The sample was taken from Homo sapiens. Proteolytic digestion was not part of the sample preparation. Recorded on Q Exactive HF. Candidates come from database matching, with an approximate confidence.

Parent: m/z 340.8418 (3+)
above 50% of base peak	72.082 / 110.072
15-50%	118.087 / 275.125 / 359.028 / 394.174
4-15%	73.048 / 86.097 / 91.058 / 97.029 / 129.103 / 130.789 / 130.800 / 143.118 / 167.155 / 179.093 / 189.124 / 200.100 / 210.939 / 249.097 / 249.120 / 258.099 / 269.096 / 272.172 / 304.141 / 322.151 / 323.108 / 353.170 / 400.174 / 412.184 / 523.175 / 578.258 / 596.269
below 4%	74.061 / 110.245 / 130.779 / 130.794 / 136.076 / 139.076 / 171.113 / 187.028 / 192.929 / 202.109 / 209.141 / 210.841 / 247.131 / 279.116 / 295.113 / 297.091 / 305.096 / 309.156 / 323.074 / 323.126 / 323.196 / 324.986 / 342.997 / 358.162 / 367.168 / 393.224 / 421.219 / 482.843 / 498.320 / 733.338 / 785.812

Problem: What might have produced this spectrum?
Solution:
1. HHHPSHVAV (confidence 99%)

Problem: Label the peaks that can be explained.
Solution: imm(V) at 72.082 | imm(H) at 110.072 | y1 at 118.087 | y2-H2O at 171.113 | y2 at 189.124 | a2 at 247.131 | b2 at 275.125 | int(HPS-H2O) at 304.141 | int(HPS) at 322.151 | b6-H2O(2+) at 358.162 | b6(2+) at 367.168 | b3-H2O at 394.174 | b3 at 412.184 | int(PSHV) at 421.219 | b5-H2O at 578.258 | b5 at 596.269

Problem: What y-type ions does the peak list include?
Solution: y1 and y2.

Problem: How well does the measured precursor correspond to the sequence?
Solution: Calculated m/z 340.8423 implies an error of -1.3 ppm.

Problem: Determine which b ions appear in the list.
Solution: b2, b3, b5 and b6.